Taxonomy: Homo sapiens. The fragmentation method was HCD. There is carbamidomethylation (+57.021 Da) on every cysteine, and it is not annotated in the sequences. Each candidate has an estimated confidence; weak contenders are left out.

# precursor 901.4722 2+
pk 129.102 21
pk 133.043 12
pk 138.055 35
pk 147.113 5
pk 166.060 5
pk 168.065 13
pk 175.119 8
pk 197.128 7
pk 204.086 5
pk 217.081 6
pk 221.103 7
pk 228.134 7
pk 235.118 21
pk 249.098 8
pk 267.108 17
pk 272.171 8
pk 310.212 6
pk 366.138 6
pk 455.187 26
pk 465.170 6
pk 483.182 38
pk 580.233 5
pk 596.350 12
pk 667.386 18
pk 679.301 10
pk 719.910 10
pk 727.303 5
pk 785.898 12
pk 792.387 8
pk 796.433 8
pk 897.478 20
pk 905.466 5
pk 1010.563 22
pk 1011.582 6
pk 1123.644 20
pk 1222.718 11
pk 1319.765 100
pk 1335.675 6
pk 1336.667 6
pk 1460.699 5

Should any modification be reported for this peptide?
No, nothing to report.

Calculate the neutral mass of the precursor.
In daltons, 1800.930, from (m/z − 1.00728) × 2.

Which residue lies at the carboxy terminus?
Arginine, symbol R.

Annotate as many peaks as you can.
1319.765: y12 | 483.182: b4 | 455.187: a4 | 1010.563: y9 | 235.118: int(HP) | 1123.644: y10 | 897.478: y8 | 667.386: y6 | 267.108: int(EH) | 596.350: y5 | 1222.718: y11 | 719.910: y13-H2O(2+) | 679.301: b6 | 272.171: y2 | 175.119: y1 | 792.387: b7 | 796.433: y7 | 249.098: int(EH-H2O) | 197.128: int(PV) | 228.134: int(LN) | 310.212: int(PVL) | 217.081: b2 | 465.170: b4-H2O | 905.466: b8 | 580.233: b5

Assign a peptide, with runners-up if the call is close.
SEEHPVLLTEAPLNPR (prob. 99%)

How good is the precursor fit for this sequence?
With a calculated m/z of 901.4758, the error comes to -4.0 ppm.

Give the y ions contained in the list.
y1, y2, y5, y6, y7, y8, y9, y10, y11 and y12.

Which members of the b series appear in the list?
b2, b4, b5, b6, b7 and b8.

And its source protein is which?
Alpha-centractin (ACTR1A, P61163), residues 103 to 118.